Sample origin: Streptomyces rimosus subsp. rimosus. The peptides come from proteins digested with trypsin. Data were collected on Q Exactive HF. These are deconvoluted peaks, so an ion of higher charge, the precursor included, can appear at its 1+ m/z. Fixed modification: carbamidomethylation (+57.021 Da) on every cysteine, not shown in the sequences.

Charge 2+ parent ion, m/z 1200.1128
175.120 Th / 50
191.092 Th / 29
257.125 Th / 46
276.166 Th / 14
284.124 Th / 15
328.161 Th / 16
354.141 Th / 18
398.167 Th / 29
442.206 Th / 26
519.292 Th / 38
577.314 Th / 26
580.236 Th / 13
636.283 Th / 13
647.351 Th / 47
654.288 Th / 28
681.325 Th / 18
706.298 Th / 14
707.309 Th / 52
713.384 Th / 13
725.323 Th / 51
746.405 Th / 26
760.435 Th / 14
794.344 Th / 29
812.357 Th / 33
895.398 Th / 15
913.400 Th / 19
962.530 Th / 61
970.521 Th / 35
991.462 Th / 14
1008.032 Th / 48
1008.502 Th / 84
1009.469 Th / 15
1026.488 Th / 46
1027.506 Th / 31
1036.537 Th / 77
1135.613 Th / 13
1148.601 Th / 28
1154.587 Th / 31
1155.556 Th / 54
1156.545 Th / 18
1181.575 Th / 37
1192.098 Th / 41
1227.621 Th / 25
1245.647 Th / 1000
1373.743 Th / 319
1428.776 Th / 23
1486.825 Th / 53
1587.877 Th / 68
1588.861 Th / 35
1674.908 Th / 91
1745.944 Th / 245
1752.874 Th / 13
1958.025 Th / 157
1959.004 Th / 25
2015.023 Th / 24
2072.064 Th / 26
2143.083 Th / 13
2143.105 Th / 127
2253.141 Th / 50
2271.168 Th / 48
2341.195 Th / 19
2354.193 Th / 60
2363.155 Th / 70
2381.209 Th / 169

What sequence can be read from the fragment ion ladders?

The precursor at m/z 1200.1128 with charge 2+ has a neutral mass of 2398.211 Da.

The y series is read from the C-terminus and starts from water plus a proton (19.018):
y1 175.120: +156.102 = R
y2 276.166: +101.046 = T
y(n) 519.292: +243.126 = a gap that could be D + K, or R + S
y(n) 647.351: +128.059 = Q
y(n) 760.435: +113.084 = L/I
y(n) 962.530: +202.095 = a gap that could be A + M, or T + T
y(n) 1148.601: +186.071 = a gap that could be W, or A + D, or E + G
y(n) 1245.647: +97.046 = P
y(n) 1373.743: +128.096 = K
y(n) 1486.825: +113.082 = L/I
y(n) 1587.877: +101.052 = T
y(n) 1674.908: +87.031 = S
y(n) 1745.944: +71.036 = A
y(n) 1958.025: +212.081 = a gap that could be D + P
y(n) 2072.064: +114.039 = a mass that would fit N, or G + G
y(n) 2143.105: +71.041 = A
y(n) 2271.168: +128.063 = Q
End of the y ladder to MH+: 128.05 = a gap that could be Q, or A + G

b ions: N-terminus first, starting mass one proton (1.007):
b(n) 257.125: +256.118 = a mass that would fit Q + Q
b(n) 328.161: +71.036 = A
b(n) 442.206: +114.045 = a mass that would fit N, or G + G
b(n) 654.288: +212.082 = a gap that could be D + P
b(n) 725.323: +71.035 = A
b(n) 812.357: +87.034 = S
b(n) 913.400: +101.043 = T
b(n) 1026.488: +113.088 = L/I
b(n) 1154.587: +128.099 = K
b(n) 1752.874: +598.287 = a gap, not read here

From these steps alone: [gap 128.05]QA[gap 114.045][gap 212.082]ASTLKP[gap 186.071][gap 202.095]LQ[gap 243.126]TR. I and L are not distinguished.

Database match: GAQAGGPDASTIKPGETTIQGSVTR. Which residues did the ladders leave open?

128.05 Da is GA, whose residues add up to 128.059.
114.045 Da is GG, whose residues add up to 114.043.
212.082 Da is PD, whose residues add up to 212.080.
186.071 Da is GE, whose residues add up to 186.064.
202.095 Da is TT, whose residues add up to 202.095.
243.126 Da is GSV, whose residues add up to 243.122.
Calculated mass 2398.209 Da; observed 2398.211 Da.

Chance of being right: 99%
Peaks accounted for: 175.120 (y1), 257.125 (b3), 276.166 (y2), 284.124 (int. PDA), 328.161 (b4), 442.206 (b6), 519.292 (y5), 647.351 (y6), 654.288 (b8), 707.309 (b9-H2O), 725.323 (b9), 760.435 (y7), 794.344 (b10-H2O), 812.357 (b10), 895.398 (b11-H2O), 913.400 (b11), 962.530 (y9), 1008.032 (y20 2+), 1009.469 (b12-NH3), 1026.488 (b12), 1036.537 (y21 2+), 1148.601 (y11), 1154.587 (b13), 1245.647 (y12), 1373.743 (y13), 1486.825 (y14), 1587.877 (y15), 1674.908 (y16), 1745.944 (y17), 1752.874 (b19), 1958.025 (y19), 2072.064 (y21), 2143.105 (y22), 2253.141 (y23-H2O), 2271.168 (y23)